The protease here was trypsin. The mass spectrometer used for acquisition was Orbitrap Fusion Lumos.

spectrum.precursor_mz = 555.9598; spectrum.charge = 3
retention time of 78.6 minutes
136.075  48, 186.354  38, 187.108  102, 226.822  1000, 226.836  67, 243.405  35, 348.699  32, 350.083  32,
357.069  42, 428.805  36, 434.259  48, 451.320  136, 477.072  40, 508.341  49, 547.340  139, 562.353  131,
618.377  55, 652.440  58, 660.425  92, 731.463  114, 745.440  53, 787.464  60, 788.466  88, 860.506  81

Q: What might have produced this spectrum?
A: [TMTpro]-EILAEVYNGDAPA - 99%

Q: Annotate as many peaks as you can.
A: 187.108 y2; 434.259 b1; 547.340 b2; 660.425 b3; 731.463 b4; 860.506 b5; 136.075 imm(Y)

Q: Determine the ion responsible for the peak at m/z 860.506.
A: m/z 860.506 represents b5, namely the first 5 residues (EILAE), charge 1+.